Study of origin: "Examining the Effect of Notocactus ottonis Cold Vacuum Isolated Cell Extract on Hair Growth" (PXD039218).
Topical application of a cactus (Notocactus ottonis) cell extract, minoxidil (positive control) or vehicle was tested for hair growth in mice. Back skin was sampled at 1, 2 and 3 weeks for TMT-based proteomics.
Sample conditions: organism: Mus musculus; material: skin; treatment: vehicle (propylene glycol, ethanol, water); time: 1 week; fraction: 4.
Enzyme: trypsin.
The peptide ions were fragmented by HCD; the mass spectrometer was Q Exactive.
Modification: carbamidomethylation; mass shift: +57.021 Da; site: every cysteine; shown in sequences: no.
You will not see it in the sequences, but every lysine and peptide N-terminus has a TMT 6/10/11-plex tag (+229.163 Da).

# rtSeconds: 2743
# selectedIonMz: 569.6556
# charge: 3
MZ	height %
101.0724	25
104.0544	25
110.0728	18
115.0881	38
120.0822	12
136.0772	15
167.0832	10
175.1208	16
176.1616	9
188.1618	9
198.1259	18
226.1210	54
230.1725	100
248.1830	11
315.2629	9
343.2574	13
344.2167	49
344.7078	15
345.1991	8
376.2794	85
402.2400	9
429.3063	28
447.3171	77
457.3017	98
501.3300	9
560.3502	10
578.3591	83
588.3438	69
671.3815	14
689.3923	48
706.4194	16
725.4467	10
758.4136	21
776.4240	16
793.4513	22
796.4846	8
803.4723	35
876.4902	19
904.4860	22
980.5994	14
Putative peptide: NLMTSQPQMAK 99%
Precursor error: +11.0 ppm
Explained intensity: 80%
Cleavages seen: 10 of 10
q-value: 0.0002
Source protein: Plakophilin-1 (Pkp1, P97350)
Location: 647-657
Observed mass: 1705.945 Da
Stretches of unproven order: none
Peak identities:
mz,ion
230.1725,whole tag
457.3017,b(2)
376.2794,y(1)
578.3591,y(3)
447.3171,y(2)
588.3438,b(3)
226.1210,int. QP
344.2167,b(1)
689.3923,b(4)
803.4723,y(5)
429.3063,a(2)
104.0544,M immonium
101.0724,Q immonium
904.4860,b(6)
758.4136,b(5)-H2O
876.4902,a(6)
198.1259,int. QP-CO
706.4194,y(4)
776.4240,b(5)
671.3815,b(4)-H2O
560.3502,a(3)
402.2400,y(5)(2+)
345.1991,y(4)-NH3(2+)